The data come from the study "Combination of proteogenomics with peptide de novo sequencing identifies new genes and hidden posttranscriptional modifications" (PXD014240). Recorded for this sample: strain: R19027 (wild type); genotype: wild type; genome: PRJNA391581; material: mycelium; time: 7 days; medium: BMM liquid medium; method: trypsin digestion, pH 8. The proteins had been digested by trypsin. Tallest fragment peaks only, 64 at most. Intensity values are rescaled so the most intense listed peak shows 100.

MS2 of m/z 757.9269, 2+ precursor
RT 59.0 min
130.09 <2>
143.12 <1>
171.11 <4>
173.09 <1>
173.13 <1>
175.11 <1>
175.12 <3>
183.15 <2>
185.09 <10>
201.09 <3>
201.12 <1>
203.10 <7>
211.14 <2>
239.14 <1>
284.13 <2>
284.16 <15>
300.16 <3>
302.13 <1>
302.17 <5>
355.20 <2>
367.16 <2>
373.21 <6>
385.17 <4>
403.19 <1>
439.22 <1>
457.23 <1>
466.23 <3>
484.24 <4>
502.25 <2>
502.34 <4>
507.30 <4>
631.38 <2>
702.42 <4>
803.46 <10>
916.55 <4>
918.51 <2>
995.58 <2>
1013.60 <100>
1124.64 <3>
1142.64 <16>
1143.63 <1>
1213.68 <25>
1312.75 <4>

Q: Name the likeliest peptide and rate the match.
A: TTVAEPITAETILR - 99%

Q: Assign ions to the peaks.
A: 143.12 internal VA-CO, 171.11 internal VA, 173.09 internal TA, 173.13 internal TV-CO, 175.11 a2, 175.12 y1, 183.15 internal PI-CO, 185.09 b2-H2O, 201.09 internal AE, 201.12 internal TV, 203.10 b2, 211.14 internal PI, 284.13 internal TAE-H2O, 284.16 b3-H2O, 300.16 internal VAE, 302.13 internal TAE, 302.17 b3, 355.20 b4-H2O, 373.21 b4, 403.19 internal TAET, 484.24 b5-H2O, 502.25 b5, 502.34 y4, 507.30 y9++, 631.38 y5, 702.42 y6, 803.46 y7, 916.55 y8, 1013.60 y9, 1124.64 y10-H2O, 1142.64 y10, 1213.68 y11, 1312.75 y12

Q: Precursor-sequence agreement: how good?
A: Theoretical m/z 757.9249; mass error +2.7 ppm.